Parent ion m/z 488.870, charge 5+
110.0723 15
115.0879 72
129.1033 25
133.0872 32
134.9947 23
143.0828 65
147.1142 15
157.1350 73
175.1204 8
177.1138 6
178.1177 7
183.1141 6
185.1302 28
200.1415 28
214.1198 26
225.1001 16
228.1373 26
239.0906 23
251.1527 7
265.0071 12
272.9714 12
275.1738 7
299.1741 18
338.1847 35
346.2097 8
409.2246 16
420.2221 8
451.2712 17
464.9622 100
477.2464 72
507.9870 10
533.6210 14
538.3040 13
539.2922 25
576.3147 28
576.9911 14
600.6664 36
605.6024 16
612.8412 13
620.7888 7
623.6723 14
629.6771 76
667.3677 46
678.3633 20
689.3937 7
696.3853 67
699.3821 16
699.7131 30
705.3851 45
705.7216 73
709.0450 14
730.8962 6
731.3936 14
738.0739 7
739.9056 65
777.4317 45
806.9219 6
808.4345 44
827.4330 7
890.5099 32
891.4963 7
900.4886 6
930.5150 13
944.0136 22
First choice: AAALNLSALHSPAHRPPGFSVAQK
Probability: 0.90
Mods: none | Formula: C109H174N34O30 | Monoisotopic mass: 2439.3135 Da | Share of listed intensity explained: 62% | Bond coverage: 14 of 23 | From protein: DEP domain-containing protein 7 (DEPDC7, Q96QD5) | Taxon: Homo sapiens
Matched peaks: 147.1142 is y1, 275.1738 is y2, 346.2097 is y3, 930.5150 is y9, 696.3853 is y13(2+), 739.9056 is y14(2+), 808.4345 is y15(2+), 539.2922 is y15(3+), 576.9911 is y16(3+), 900.4886 is y17(2+), 600.6664 is y17(3+), 944.0136 is y18(2+), 629.6771 is y18(3+), 667.3677 is y19(3+), 705.3851 is y20(3+), 143.0828 is b2, 214.1198 is b3, 129.1033 is y1-H2O, 730.8962 is y14-H2O(2+), 731.3936 is y14-NH3(2+), 891.4963 is y17-H2O(2+), 115.0879 is a2, 157.1350 is internal AL-CO, 185.1302 is internal AL, 200.1415 is internal LN-CO, 225.1001 is internal HS, 228.1373 is internal LN, 251.1527 is internal LH, 299.1741 is internal ALN, 338.1847 is internal LHS, 409.2246 is internal SALH, 110.0723 is imm H, 705.7216 is y20(3+) iso1

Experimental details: Organism(s): Homo sapiens. Peptides were generated by digestion with trypsin. Dissociation method: HCD.